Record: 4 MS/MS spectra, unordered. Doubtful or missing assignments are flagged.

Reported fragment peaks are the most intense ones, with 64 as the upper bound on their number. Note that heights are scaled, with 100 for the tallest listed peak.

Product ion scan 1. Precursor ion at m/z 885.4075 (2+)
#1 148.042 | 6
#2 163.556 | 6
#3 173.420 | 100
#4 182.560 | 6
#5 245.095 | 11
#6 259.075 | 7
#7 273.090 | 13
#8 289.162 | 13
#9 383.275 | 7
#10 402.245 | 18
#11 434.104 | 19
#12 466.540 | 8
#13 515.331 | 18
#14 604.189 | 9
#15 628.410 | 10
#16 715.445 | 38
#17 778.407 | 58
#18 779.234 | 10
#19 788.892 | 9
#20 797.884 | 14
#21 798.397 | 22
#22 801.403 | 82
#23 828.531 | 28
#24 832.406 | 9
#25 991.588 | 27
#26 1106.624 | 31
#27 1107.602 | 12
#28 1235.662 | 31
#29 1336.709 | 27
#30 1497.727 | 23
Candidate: [+27.9949]-M[+15.9949]PC[+58.0055]TEDYLSLILNR
Reliability: 75%
Runners-up: [+27.9949]-MP[+15.9949]C[+58.0055]TEDYLSLILNR (confidence 10%)
From protein: Albumin (ALB, P02769)
Organism: Bos taurus
Precursor neutral mass: 1768.800 Da
Peak labels, assuming the first: 289.162 is y2; 402.245 is y3; 515.331 is y4; 628.410 is y5; 715.445 is y6; 828.531 is y7; 991.588 is y8; 1106.624 is y9; 1235.662 is y10; 1336.709 is y11; 1497.727 is y12; 797.884 is y13(2+); 273.090 is b2; 434.104 is b3; 788.892 is y13-H2O(2+); 148.042 is a1; 245.095 is a2; 259.075 is internal PC[+58.0055]; 604.189 is internal PC[+58.0055]TED

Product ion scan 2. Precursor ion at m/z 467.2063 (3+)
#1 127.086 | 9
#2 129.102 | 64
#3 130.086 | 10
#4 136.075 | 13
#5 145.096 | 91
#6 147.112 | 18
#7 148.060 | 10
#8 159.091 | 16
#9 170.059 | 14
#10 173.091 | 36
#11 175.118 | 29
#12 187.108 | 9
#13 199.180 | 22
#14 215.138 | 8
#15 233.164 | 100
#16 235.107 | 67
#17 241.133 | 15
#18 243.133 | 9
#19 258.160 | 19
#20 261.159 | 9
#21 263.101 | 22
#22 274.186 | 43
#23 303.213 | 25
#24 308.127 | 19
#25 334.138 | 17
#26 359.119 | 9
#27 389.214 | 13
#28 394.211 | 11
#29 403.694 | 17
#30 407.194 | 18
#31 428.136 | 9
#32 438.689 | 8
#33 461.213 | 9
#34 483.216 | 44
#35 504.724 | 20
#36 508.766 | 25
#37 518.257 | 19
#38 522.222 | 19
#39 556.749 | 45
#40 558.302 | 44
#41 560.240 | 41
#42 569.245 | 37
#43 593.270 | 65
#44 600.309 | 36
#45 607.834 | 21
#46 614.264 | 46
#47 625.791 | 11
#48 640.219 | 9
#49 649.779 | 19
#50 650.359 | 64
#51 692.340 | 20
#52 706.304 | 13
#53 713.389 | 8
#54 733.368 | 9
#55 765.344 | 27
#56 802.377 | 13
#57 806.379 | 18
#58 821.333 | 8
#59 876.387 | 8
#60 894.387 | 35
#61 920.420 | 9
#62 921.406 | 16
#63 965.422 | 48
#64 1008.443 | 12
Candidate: TADFAEDKDVC[+58.0055]K
Reliability: 99%
PTMs: carboxymethylation on C11
Formula: C58H90N14O24S
Mass error: -0.2 ppm
Bonds covered: 10 of 11
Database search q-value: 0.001
From protein: Albumin (ALB, P02769)
Organism: Bos taurus
Precursor neutral mass: 1398.597 Da
Order not fixed by the main ion series: D7-K8
Peak labels: 147.112 is y1; 308.127 is y2; 407.194 is y3; 522.222 is y4; 765.344 is y6; 894.387 is y7; 965.422 is y8; 483.216 is y8(2+); 556.749 is y9(2+); 614.264 is y10(2+); 649.779 is y11(2+); 173.091 is b2; 129.102 is y1-H2O; 130.086 is y1-NH3; 438.689 is y7-H2O(2+); 145.096 is a2; 334.138 is internal ADF

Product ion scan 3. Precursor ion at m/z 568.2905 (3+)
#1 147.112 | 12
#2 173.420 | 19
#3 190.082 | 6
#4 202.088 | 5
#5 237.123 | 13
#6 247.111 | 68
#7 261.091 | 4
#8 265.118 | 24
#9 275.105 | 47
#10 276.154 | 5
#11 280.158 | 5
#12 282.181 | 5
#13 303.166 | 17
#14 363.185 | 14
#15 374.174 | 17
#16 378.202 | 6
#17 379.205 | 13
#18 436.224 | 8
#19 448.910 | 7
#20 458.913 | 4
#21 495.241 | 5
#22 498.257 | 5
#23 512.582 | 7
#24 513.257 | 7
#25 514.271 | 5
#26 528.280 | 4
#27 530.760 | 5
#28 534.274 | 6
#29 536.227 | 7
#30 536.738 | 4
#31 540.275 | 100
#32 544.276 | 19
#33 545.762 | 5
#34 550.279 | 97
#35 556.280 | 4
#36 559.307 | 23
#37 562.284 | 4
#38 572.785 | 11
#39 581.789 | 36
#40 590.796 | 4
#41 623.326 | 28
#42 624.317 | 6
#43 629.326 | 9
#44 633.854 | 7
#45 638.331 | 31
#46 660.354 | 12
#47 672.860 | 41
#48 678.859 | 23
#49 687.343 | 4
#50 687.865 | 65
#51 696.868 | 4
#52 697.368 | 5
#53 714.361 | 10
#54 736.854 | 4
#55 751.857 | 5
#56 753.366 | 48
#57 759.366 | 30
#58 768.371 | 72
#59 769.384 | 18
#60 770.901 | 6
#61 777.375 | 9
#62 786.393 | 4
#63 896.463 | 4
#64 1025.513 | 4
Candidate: LC[+58.0055]VLHEK[+162.0528]TPVSEK
Reliability: 85%
PTMs: carboxymethylation on C2 and a hexose on K7
Formula: C73H123N17O27S
Mass error: +0.1 ppm
Bonds covered: 9 of 12
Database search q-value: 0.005
From protein: Albumin (ALB, P02769)
Organism: Bos taurus
Precursor neutral mass: 1701.850 Da
Order not fixed by the main ion series: L1-C2, L4-H5, P9-V10
Peak labels: 147.112 is y1; 276.154 is y2; 363.185 is y3; 559.307 is y5; 280.158 is y5(2+); 660.354 is y6; 540.275 is y8(2+); 275.105 is b2; 374.174 is b3; 624.317 is b5; 753.366 is b6; 572.785 is b8(2+); 714.361 is b11(2+); 786.393 is y12-H2O(2+); 513.257 is b7-H2O(2+); 247.111 is a2; 562.284 is prec-H2O(3+)

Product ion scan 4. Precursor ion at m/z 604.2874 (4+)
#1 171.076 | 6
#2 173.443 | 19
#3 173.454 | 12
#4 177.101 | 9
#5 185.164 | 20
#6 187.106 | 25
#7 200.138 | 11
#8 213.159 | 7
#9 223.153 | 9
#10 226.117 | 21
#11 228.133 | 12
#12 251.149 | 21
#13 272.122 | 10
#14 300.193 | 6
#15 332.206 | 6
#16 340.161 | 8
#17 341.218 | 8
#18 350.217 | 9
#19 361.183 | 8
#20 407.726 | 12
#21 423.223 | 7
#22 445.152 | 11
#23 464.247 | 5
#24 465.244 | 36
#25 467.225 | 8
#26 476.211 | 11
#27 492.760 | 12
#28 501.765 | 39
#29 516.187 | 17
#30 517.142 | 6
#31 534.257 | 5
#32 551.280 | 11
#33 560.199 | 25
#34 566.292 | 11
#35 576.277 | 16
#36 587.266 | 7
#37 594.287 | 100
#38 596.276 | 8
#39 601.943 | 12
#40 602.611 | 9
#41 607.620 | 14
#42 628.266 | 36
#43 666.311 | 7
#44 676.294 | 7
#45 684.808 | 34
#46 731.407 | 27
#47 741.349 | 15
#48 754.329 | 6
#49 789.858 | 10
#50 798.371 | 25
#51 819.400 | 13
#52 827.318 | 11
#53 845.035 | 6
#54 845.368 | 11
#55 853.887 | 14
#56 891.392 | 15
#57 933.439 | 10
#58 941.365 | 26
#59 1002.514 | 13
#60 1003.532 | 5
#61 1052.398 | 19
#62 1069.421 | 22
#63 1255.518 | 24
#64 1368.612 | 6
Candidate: HLVDEPQNLIK[+58.0055]QNC[+58.0055]DQFEK
Reliability: 75%
Precursor neutral mass: 2413.120 Da
Peak labels: 423.223 is y3; 551.280 is y4; 666.311 is y5; 827.318 is y6; 941.365 is y7; 1069.421 is y8; 1255.518 is y9; 628.266 is y9(2+); 1368.612 is y10; 684.808 is y10(2+); 741.349 is y11(2+); 798.371 is y12(2+); 607.620 is y14(3+); 251.149 is b2; 350.217 is b3; 465.244 is b4; 594.287 is b5; 819.400 is b7; 933.439 is b8; 467.225 is b8(2+); 534.257 is y4-NH3; 1052.398 is y8-NH3; 676.294 is y10-NH3(2+); 789.858 is y12-NH3(2+); 853.887 is y13-NH3(2+); 332.206 is b3-H2O; 576.277 is b5-H2O; 223.153 is a2; 566.292 is a5; 185.164 is internal LV-CO; 200.138 is internal NL-CO; 213.159 is internal LV; 226.117 is internal PQ; 228.133 is internal NL; 300.193 is internal IK[+58.0055]; 340.161 is internal PQN; 341.218 is internal NLI

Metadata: The biological material was derived from Homo sapiens. The study tests whether conditioned medium from human adipose-derived mesenchymal stromal cells promotes fibrosis resolution in vitro, and whether cytokine priming of the cells enhances this effect. The secreted proteome of resting and cytokine-primed stromal cell conditioned medium from four donors was profiled by label-free LC-MS/MS. Digestion was done with trypsin. Spectrometer: Orbitrap Fusion.